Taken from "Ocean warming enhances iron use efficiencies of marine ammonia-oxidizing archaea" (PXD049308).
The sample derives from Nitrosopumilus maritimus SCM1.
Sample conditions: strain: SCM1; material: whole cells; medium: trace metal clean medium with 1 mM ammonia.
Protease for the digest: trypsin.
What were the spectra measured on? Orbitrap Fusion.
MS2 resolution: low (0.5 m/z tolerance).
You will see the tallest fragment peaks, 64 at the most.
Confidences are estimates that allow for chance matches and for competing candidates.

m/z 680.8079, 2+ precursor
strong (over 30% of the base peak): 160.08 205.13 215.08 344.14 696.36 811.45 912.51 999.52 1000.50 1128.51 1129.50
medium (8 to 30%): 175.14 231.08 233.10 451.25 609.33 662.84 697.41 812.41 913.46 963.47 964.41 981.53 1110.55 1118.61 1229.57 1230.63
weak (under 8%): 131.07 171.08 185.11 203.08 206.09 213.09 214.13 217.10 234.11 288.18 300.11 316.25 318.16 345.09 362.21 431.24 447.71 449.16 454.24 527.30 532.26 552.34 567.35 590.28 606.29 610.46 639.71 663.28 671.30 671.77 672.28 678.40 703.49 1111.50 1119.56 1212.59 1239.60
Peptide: MTESTDSGTYIR
Confidence: 0.99
Mods: none
Formula: C55H89N15O23S
Monoisotopic mass: 1359.5976 Da
Explained intensity: 76%
Bonds covered: 11 of 11
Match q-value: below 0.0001
Taxon: Nitrosopumilus maritimus
Explained peaks:
mz,ion
999.52,y9
1128.51,y10
1000.50,y9 iso1
696.36,y6
811.45,y7
912.51,y8
215.08,b2-H2O
1129.50,y10 iso1
205.13,a2
344.14,b3-H2O
609.33,y5
233.10,b2
1229.57,y11
913.46,y8 iso1
697.41,y6 iso1
812.41,y7 iso1
1230.63,y11 iso1
175.14,y1
1110.55,y10-H2O
451.25,y3
981.53,y9-H2O
671.77,parent-H2O^2
449.16,b4
288.18,y2
431.24,b4-H2O
552.34,y4
362.21,b3
1212.59,y11-NH3
678.40,y6-H2O
610.46,y5 iso1
532.26,b5-H2O